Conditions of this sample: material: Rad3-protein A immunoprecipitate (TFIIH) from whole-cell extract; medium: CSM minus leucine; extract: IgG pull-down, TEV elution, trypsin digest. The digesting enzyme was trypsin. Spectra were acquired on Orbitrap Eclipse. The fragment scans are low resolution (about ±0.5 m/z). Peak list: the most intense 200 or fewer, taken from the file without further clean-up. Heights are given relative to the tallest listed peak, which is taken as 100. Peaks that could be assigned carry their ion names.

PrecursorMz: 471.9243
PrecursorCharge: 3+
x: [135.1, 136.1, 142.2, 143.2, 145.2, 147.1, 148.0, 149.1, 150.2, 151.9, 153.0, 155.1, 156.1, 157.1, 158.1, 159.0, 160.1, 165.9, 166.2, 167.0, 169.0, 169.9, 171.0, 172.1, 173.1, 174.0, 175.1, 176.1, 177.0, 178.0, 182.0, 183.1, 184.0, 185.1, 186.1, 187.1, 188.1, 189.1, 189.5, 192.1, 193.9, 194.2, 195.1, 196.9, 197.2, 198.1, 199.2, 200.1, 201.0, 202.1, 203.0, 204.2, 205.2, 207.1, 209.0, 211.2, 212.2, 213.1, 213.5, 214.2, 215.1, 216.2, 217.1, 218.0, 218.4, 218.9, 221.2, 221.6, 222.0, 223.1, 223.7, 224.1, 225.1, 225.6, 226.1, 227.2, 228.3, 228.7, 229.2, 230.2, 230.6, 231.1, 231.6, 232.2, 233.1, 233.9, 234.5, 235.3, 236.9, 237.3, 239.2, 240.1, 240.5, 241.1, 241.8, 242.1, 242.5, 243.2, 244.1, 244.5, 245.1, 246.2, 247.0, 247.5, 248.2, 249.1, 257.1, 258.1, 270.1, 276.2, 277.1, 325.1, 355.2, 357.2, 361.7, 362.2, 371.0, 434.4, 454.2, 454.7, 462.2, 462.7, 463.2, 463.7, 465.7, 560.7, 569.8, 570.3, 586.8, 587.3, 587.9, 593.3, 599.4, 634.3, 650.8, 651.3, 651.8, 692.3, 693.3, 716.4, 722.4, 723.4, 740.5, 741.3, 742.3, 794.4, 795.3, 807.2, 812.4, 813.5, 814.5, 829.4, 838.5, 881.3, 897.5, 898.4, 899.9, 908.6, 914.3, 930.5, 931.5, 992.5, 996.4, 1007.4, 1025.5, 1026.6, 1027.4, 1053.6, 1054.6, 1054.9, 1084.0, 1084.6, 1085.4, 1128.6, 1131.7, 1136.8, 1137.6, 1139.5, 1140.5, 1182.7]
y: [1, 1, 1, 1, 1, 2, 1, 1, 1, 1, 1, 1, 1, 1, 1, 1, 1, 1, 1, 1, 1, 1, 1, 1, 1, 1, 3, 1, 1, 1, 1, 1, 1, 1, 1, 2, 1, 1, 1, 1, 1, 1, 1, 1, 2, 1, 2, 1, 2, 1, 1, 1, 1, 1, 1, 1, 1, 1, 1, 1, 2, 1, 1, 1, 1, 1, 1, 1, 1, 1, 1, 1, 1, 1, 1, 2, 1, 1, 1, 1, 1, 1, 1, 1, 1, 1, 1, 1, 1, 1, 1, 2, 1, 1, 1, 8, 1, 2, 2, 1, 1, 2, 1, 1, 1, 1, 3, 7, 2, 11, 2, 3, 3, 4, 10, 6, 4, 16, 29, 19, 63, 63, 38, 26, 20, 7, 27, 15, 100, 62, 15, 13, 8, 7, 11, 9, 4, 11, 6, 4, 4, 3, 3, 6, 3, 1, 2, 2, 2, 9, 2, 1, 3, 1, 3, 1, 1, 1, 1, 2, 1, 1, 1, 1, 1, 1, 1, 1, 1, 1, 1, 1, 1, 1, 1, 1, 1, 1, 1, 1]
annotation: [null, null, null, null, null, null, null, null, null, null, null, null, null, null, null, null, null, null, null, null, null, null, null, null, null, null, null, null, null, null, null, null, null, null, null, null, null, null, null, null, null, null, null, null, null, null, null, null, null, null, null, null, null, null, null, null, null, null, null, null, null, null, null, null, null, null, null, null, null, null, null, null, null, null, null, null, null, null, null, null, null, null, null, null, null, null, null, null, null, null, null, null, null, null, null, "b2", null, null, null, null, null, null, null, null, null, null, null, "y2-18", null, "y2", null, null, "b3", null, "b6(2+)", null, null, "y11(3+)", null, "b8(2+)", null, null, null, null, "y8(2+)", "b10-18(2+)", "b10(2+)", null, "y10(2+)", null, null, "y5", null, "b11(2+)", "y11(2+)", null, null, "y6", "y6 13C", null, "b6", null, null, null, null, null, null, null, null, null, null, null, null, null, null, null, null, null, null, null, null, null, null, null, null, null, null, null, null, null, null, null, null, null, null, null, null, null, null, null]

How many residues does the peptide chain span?
12 residues in total.

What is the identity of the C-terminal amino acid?
K = lysine.

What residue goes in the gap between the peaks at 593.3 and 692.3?
Gap of 99.0 observed, consistent with residue mass 99.1 for valine (V).

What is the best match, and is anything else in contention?
- LKLETHVSTEEK - 99%

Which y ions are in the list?
y2, y5, y6, y8, y10 and y11.

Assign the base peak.
For m/z 586.8, the assignment is y10(2+): the last 10 residues (LETHVSTEEK), charge 2+.

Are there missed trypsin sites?
Missed cleavage count: 1; located after K2.